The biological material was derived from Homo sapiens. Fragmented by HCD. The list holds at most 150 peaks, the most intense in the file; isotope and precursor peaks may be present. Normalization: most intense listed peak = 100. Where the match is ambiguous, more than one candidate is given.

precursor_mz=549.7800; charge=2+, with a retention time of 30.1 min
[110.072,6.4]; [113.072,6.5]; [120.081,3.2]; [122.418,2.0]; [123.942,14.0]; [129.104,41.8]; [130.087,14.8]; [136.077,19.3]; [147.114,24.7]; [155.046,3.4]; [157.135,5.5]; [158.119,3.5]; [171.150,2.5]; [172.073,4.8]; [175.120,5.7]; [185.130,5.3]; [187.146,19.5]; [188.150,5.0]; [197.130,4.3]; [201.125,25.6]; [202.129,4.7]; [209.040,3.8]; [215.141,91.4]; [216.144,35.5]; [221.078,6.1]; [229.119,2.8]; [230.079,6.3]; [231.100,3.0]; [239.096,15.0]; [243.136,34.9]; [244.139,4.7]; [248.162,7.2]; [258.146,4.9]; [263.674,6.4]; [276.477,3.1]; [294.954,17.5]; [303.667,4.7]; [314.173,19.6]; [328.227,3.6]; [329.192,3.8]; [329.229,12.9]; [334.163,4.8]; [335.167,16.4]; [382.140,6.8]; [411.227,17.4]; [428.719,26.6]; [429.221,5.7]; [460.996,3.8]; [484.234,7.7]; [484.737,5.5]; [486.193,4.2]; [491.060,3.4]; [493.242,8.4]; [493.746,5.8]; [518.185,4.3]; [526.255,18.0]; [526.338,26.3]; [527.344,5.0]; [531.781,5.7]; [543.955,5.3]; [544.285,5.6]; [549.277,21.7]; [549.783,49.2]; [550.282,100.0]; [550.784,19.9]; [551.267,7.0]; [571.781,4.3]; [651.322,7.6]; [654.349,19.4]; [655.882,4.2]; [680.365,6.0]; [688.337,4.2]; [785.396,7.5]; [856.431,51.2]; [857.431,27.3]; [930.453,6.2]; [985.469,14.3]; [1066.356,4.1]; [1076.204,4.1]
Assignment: LEAMKDYTK (strong, 90%)
Mods: none
Mass error: +2.5 ppm
Order not fixed by the main ion series: none
Identified fragments:
  129.10 y(1)-H2O
  130.09 y(1)-NH3
  136.08 immonium Y
  147.11 y(1)
  215.14 a(2)
  216.14 a(2) M+1
  243.14 b(2)
  244.14 b(2) M+1
  248.16 y(2)
  314.17 b(3)
  411.23 y(3)
  428.72 y(7)^2
  429.22 y(7)^2 M+1
  484.23 y(8)-H2O^2
  484.74 y(8)-H2O^2 M+1
  493.24 y(8)^2
  493.75 y(8)^2 M+1
  526.26 y(4)
  549.78 prec^2
  654.35 y(5)
  688.34 b(6)
  785.40 y(6)
  856.43 y(7)
  857.43 y(7) M+1
  985.47 y(8)